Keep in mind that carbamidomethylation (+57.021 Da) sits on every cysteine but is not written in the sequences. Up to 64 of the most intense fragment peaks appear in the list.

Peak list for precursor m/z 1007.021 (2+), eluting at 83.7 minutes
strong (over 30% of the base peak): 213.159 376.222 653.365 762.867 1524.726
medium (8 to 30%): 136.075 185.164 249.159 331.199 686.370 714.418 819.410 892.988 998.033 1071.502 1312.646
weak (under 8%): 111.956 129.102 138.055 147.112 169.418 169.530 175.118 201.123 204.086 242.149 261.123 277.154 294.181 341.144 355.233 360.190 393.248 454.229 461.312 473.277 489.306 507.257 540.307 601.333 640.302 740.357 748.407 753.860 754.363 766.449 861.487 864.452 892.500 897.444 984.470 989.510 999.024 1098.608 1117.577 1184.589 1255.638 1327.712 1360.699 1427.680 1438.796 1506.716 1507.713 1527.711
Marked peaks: 136.075 imm Y; 175.118 y1; 185.164 a2; 201.123 int LS; 213.159 b2; 242.149 int GAL; 249.159 int IY-CO; 277.154 int IY; 341.144 int PN(deam)GA; 376.222 b3; 454.229 int PN(deam)GAL; 461.312 a4; 489.306 b4; 640.302 y5; 753.860 y15-H2O++; 754.363 y15-H2O++ 13C; 762.867 y15++; 819.410 y16++; 897.444 y8; 984.470 y9; 1071.502 y10; 1184.589 y11; 1312.646 y13; 1427.680 y14; 1506.716 y15-H2O; 1507.713 y15-NH3; 1524.726 y15
Shortlist:
- VIYIPN(deam)GALSSGTVTNYSR, almost certain, 99%
Modifications: deamidation on N6

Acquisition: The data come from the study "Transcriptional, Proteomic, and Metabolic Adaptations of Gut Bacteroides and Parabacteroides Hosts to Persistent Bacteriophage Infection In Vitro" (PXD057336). Proteolysis was carried out with trypsin. Mass spectrometer: Orbitrap Exploris 480. Fragmentation method: HCD.